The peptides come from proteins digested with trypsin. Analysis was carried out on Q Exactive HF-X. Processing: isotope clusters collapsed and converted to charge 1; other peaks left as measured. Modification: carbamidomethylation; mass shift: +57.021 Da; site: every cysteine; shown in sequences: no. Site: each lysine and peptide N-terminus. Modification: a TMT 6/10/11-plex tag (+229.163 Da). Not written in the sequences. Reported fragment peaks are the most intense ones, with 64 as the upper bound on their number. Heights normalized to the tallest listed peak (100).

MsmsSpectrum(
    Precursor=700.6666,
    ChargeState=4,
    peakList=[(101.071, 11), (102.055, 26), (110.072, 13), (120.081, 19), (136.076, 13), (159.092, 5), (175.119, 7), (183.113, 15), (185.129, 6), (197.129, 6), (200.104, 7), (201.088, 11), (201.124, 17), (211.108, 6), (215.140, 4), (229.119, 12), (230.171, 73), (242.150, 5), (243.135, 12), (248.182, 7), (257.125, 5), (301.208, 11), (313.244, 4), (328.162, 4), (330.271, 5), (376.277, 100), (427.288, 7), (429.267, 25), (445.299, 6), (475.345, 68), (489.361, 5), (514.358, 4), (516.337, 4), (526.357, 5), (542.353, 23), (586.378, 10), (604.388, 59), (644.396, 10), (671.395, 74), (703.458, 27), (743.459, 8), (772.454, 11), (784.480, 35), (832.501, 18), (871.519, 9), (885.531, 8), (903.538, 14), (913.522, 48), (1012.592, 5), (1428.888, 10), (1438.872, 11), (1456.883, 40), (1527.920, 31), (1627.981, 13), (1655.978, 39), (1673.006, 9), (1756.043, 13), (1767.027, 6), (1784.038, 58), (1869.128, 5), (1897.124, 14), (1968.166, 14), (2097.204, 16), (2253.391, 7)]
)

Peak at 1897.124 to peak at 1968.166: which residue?
The two peaks differ by 71.042; this matches alanine (A), residue mass 71.037.

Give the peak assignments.
imm(Q) at 101.071 | imm(E) at 102.055 | internal LA at 185.129 | internal AQ at 200.104 | internal AE at 201.088 | internal EV-CO at 201.124 | internal EV-H2O at 211.108 | internal LE-CO at 215.140 | internal EV at 229.119 | intact tag at 230.171 | internal QL at 242.150 | internal LE at 243.135 | internal QQ at 257.125 | b1 at 301.208 | internal AQQ at 328.162 | y1 at 376.277 | internal SK-H2O at 427.288 | b2 at 429.267 | internal SK at 445.299 | y2 at 475.345 | a3 at 514.358 | internal SKA at 516.337 | b3 at 542.353 | y3-H2O at 586.378 | y3 at 604.388 | internal SKAQ at 644.396 | b4 at 671.395 | y4 at 703.458 | b5 at 784.480 | y5 at 832.501 | y6-H2O at 885.531 | y6 at 903.538 | b6 at 913.522 | b7 at 1012.592 | a9 at 1428.888 | b9-H2O at 1438.872 | b9 at 1456.883 | b10 at 1527.920 | a11 at 1627.981 | b11 at 1655.978 | a12 at 1756.043 | b12-NH3 at 1767.027 | b12 at 1784.038 | y13-H2O at 1869.128 | b13 at 1897.124 | b14 at 1968.166 | b15 at 2097.204

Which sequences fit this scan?
AQLELEVSKAQQLAEVEVK (0.99)

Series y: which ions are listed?
y1, y2, y3, y4, y5 and y6.

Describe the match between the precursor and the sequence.
Using the theoretical m/z of 700.6663, one obtains an error of +0.4 ppm.